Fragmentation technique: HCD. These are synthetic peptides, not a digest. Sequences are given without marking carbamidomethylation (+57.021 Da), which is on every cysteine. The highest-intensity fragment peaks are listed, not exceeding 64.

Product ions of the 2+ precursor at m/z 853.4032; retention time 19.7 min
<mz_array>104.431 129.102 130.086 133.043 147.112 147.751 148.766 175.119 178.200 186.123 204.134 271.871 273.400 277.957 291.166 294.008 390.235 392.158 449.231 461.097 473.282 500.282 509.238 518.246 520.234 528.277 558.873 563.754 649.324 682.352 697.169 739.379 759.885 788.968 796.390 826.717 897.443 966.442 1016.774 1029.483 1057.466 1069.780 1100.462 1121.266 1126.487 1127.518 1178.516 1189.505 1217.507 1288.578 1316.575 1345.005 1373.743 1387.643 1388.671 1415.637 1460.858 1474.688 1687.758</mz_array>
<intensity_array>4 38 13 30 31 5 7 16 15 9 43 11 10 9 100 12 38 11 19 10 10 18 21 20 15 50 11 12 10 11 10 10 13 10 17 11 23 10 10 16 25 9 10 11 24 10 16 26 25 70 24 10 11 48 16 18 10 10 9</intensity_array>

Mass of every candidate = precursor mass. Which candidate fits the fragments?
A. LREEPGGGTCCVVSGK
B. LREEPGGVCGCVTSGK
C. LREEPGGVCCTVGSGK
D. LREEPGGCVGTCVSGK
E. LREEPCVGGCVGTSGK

Candidate A. Per candidate, the matched b and y ions number 16 for A, 8 for B, 8 for C, 10 for D and 7 for E.

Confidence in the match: 99%
Ions assigned: 129.102 (y1-18), 130.086 (y1-17), 133.043 (imm C(cam)), 147.112 (y1), 186.123 (y2-18), 204.134 (y2), 291.166 (y3), 390.235 (y4), 449.231 (b9^2), 500.282 (a4), 520.234 (b10-18^2), 528.277 (b4), 649.324 (y6), 682.352 (b6), 739.379 (b7), 796.390 (b8), 897.443 (b9), 1029.483 (a10), 1057.466 (b10), 1178.516 (y12), 1189.505 (a11), 1217.507 (b11), 1288.578 (a12), 1316.575 (b12), 1387.643 (a13), 1415.637 (b13)